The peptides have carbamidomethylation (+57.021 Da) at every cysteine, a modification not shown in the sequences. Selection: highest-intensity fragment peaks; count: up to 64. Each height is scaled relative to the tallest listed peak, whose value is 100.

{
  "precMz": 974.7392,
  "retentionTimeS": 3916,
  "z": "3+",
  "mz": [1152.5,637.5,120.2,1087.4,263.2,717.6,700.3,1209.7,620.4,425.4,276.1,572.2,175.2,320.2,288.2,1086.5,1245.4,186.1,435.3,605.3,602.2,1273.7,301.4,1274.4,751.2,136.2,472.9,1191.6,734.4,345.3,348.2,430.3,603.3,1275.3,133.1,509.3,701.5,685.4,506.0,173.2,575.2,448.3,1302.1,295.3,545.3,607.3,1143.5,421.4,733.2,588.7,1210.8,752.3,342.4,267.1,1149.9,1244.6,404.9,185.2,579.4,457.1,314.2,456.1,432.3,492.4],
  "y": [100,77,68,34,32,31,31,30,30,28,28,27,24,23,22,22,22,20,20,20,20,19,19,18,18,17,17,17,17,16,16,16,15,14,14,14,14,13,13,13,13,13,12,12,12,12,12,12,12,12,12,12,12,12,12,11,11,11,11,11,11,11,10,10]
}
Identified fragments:
1152.5 → y18++
637.5 → y10++
120.2 → imm F
717.6 → y11++
700.3 → y5+
620.4 → b6+
425.4 → y3+
572.2 → y4+
175.2 → y1+
320.2 → b3+
288.2 → y2+
1086.5 → y17++
1245.4 → b11+
435.3 → b4+
602.2 → b6-H2O+
1273.7 → y10+
751.2 → b7+
136.2 → imm Y
734.4 → b7-NH3+
173.2 → b2+
1302.1 → y21++
545.3 → y8++
733.2 → b7-H2O+
1244.6 → y20++
492.4 → b5+
Candidates, best first:
1. GDFN(deam)GQMYETTEDCPSIM(ox)EQFHLR (confidence 0.99)
Elemental formula: C123H180N32O45S3; Calculated mass: 2921.1942 Da; Intensity explained: 53%; Bonds covered: 15 of 23; Protein match: Gamma-crystallin S (Crygs, O35486); Location: 102-125; Protein's organism: Mus musculus; Measured neutral mass: 2921.196 Da

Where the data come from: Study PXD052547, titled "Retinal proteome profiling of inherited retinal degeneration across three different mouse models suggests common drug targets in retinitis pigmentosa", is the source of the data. Origin (species): Mus musculus. The sample: material: retina; genotype: RhoP23H/WT heterozygous; health: retinitis pigmentosa model (autosomal dominant). Protein cleavage by trypsin. Instrument = Orbitrap Fusion Lumos; fragmentation = HCD. Fragments were measured at unit resolution, so match them within 0.5 m/z.